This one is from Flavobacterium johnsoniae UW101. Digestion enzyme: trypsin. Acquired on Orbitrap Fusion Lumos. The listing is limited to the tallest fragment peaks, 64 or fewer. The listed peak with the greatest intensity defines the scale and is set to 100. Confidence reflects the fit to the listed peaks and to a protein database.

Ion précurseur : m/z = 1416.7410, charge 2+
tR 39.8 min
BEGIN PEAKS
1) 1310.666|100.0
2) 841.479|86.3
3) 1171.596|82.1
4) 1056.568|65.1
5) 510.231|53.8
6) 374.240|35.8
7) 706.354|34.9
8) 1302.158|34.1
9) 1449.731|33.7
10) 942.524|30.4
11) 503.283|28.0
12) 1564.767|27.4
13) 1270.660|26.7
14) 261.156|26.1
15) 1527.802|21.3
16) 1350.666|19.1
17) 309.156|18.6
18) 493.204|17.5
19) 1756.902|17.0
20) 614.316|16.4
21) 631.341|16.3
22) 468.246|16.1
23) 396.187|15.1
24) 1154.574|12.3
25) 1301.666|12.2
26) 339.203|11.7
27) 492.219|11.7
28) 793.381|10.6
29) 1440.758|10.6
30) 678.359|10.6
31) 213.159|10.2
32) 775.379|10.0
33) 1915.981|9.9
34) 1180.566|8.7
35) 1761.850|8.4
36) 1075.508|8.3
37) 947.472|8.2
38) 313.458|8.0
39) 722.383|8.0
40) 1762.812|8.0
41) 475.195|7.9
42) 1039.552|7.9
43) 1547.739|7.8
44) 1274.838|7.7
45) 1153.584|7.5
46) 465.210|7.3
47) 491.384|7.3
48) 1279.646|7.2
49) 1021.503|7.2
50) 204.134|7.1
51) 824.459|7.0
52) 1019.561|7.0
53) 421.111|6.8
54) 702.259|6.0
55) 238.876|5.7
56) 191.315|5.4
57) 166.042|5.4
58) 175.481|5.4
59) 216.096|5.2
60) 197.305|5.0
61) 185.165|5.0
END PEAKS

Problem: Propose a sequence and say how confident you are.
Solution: {"IVPPNSNPVSATQSGIVDNTPLQELGGK": "confident, 99%"}

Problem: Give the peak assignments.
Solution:
ion	m/z
a2	185.165
y2	204.134
b2	213.159
int QS	216.096
y3	261.156
int PPN	309.156
int PLQ	339.203
y4	374.240
int PPNS	396.187
int PLQE	468.246
y5	503.283
int PPNSN	510.231
y6-NH3	614.316
y6	631.341
b7	722.383
y8-NH3	824.459
y8	841.479
y9	942.524
y10	1056.568
y11-H2O	1153.584
y11-NH3	1154.574
y11	1171.596
y12	1270.660
y26-H2O++	1301.666
y26-NH3++	1302.158
y26++	1310.666
y14	1440.758
b15	1449.731
y15	1527.802
y17	1756.902

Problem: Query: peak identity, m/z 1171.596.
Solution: m/z 1171.596 = y11; the last 11 residues (DNTPLQELGGK), charge 1+.